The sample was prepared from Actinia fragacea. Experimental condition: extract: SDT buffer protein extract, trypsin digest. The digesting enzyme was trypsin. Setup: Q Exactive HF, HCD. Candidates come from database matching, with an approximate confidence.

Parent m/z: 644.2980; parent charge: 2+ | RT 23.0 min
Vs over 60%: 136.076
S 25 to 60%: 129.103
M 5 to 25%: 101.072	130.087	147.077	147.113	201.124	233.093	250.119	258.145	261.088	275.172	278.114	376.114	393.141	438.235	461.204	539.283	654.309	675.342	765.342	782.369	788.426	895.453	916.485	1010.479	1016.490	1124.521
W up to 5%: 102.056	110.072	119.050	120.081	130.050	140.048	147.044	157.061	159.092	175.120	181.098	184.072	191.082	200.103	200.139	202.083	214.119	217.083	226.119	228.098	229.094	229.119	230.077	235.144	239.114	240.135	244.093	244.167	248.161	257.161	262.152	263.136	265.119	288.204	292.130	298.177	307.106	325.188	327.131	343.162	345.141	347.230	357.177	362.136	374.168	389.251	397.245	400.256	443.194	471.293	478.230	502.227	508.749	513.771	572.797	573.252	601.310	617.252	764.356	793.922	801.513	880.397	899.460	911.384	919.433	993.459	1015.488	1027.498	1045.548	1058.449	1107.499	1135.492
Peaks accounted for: y1 at 147.113 | y2 at 275.172 | y3 at 438.235 | y4 at 539.283 | y5 at 654.309 | y6 at 782.369 | y7 at 895.453 | y8 at 1010.479 | y9 at 1124.521 | b2 at 278.114 | b3 at 393.141 | y1-H2O at 129.103 | y1-NH3 at 130.087 | y2-H2O at 257.161 | y2-NH3 at 258.145 | y6-H2O at 764.356 | y6-NH3 at 765.342 | y8-NH3 at 993.459 | y9-NH3 at 1107.499 | b2-NH3 at 261.088 | b3-NH3 at 376.114 | b5-NH3 at 617.252 | a2 at 250.119 | internal DL-CO at 201.124 | internal ND-CO at 202.083 | internal DT at 217.083 | internal DL at 229.119 | internal ND at 230.077 | internal QD at 244.093 | internal TY at 265.119 | internal YQ at 292.130 | internal QDT-H2O at 327.131 | internal NDL at 343.162 | internal QDT at 345.141 | internal DLQ at 357.177 | imm Q at 101.072 | imm Y at 136.076
Peptide call: YNDLQDTYQK, probability 0.99
Modifications: none | Chemical formula: C56H82N14O21 | Monoisotopic mass: 1286.5779 Da | Intensity explained: 64% | Bond coverage: 9 of 9 | Protein: Major antigen-like (LOC116302482, A0A6P8ILJ0) | Residues: 2060-2069 | Order taken from the database: none